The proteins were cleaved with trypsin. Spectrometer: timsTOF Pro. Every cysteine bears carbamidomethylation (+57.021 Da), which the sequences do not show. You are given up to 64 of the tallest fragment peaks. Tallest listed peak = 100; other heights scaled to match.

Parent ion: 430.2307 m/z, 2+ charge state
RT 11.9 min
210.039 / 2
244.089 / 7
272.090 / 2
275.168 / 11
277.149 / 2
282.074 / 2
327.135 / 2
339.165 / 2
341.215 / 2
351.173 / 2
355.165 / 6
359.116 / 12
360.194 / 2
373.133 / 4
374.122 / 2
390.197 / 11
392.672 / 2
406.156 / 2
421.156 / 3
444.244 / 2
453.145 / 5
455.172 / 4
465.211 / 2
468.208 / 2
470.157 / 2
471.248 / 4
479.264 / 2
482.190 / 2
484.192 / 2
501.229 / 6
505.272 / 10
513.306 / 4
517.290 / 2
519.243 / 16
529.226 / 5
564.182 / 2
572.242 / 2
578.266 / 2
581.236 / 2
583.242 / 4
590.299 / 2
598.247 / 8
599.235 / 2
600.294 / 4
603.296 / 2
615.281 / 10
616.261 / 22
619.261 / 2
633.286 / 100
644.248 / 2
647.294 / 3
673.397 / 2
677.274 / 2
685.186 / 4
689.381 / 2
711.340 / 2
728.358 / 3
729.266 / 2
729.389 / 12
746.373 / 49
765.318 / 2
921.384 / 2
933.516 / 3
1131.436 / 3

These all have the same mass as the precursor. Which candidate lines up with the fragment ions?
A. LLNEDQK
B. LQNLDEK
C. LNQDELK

A, LLNEDQK. Matched fragment ions of the b and y series: 6 for A, 1 for B and 1 for C.

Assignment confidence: 99%
Ions assigned: 275.168 [y2], 390.197 [y3], 519.243 [y4], 633.286 [y5], 746.373 [y6], 341.215 [b3], 501.229 [y4-H2O], 615.281 [y5-H2O], 616.261 [y5-NH3], 728.358 [y6-H2O], 373.133 [int EDQ]